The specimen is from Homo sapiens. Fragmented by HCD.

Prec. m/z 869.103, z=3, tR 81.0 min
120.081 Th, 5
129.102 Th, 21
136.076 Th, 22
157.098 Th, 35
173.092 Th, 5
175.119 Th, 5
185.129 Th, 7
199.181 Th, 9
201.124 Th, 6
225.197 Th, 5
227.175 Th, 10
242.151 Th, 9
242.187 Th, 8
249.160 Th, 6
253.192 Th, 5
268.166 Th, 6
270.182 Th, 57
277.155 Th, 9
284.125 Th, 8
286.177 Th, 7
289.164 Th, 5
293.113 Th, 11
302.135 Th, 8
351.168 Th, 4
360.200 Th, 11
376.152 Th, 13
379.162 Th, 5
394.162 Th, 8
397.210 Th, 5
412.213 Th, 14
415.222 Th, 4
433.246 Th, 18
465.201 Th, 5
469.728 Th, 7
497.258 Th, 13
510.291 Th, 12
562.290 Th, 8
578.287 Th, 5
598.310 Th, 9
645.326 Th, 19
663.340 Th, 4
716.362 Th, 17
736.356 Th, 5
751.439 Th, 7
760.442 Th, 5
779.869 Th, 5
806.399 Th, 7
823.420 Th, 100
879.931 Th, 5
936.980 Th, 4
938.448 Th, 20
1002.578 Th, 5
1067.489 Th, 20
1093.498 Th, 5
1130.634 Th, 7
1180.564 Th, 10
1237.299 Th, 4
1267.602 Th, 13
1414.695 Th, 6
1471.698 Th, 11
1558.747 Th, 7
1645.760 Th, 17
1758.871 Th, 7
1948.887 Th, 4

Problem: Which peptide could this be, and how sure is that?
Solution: (carb)-LLYETALLSSGFSLEDPQTHANR [0.99]

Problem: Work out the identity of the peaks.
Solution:
imm. F: 120.081
a1: 129.102
imm. Y: 136.076
b1: 157.098
int TA: 173.092
y1: 175.119
int AL: 185.129
int LL-CO: 199.181
int LS: 201.124
int LL: 227.175
a2: 242.187
int LY-CO: 249.160
int TAL-H2O: 268.166
b2: 270.182
int LY: 277.155
int ETA-H2O: 284.125
int TAL: 286.177
y2: 289.164
int YE: 293.113
int ETA: 302.135
y3: 360.200
int YET-H2O: 376.152
int SSGF: 379.162
int YET: 394.162
y7++: 412.213
int ETAL: 415.222
b3: 433.246
int YETA: 465.201
y8++: 469.728
y4: 497.258
b4: 562.290
y5: 598.310
b5-H2O: 645.326
b5: 663.340
b6-H2O: 716.362
y13++: 736.356
y14++: 779.869
y7-NH3: 806.399
y7: 823.420
y16++: 879.931
y8: 938.448
y9: 1067.489
y10: 1180.564
y11: 1267.602
y12: 1414.695
y13: 1471.698
y14: 1558.747
y15: 1645.760

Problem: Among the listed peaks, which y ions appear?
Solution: y1, y2, y3, y4, y5, y7, y8, y9, y10, y11, y12, y13, y14, y15 and y16.

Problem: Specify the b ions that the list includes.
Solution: b1, b2, b3, b4 and b5.

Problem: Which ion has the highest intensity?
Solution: Peak at m/z 823.420, assigned y7: the last 7 residues (PQTHANR), charge 1+.

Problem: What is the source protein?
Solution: Heat shock protein HSP 90-alpha (HSP90AA1, P07900), residues 665 to 687.